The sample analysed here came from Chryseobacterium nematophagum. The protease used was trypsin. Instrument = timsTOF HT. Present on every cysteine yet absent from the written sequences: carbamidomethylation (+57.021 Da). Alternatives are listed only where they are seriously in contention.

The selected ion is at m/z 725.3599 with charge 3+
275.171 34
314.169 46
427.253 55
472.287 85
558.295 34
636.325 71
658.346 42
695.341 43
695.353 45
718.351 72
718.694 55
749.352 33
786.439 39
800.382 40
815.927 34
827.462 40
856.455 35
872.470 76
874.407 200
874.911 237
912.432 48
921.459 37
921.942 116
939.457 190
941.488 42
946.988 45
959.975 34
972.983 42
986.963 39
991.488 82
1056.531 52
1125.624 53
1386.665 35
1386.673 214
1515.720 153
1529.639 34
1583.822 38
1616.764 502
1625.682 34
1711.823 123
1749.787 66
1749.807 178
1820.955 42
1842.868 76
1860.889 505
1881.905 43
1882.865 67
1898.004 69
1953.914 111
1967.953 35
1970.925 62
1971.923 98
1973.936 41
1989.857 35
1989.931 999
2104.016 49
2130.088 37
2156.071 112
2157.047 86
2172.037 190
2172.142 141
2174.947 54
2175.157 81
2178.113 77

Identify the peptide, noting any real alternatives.
AIQ[+0.9840]LMTEDGFKPFEDYIR - 90%

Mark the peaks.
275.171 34 ?
314.169 46 b3
427.253 55 b4
472.287 85 ?
558.295 34 b5
636.325 71 y10++
658.346 42 ?
695.341 43 y5
695.353 45 ?
718.351 72 ?
718.694 55 ?
749.352 33 y12-H2O++
786.439 39 ?
800.382 40 y13-NH3++
815.927 34 ?
827.462 40 ?
856.455 35 ?
872.470 76 ?
874.407 200 y14++
874.911 237 y14++ iso1
912.432 48 ?
921.459 37 y7-H2O
921.942 116 y15-H2O++
939.457 190 y7
941.488 42 ?
946.988 45 ?
959.975 34 ?
972.983 42 ?
986.963 39 y16-NH3++
991.488 82 ?
1056.531 52 ?
1125.624 53 ?
1386.665 35 ?
1386.673 214 y11
1515.720 153 y12
1529.639 34 ?
1583.822 38 ?
1616.764 502 y13
1625.682 34 ?
1711.823 123 ?
1749.787 66 ?
1749.807 178 ?
1820.955 42 ?
1842.868 76 y15-H2O
1860.889 505 y15
1881.905 43 ?
1882.865 67 ?
1898.004 69 ?
1953.914 111 ?
1967.953 35 ?
1970.925 62 ?
1971.923 98 y16-H2O
1973.936 41 ?
1989.857 35 ?
1989.931 999 y16
2104.016 49 ?
2130.088 37 ?
2156.071 112 ?
2157.047 86 ?
2172.037 190 ?
2172.142 141 ?
2174.947 54 ?
2175.157 81 ?
2178.113 77 ?

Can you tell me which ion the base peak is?
m/z 1989.931 is y16: the last 16 residues (QLMTEDGFKPFEDYIR), charge 1+.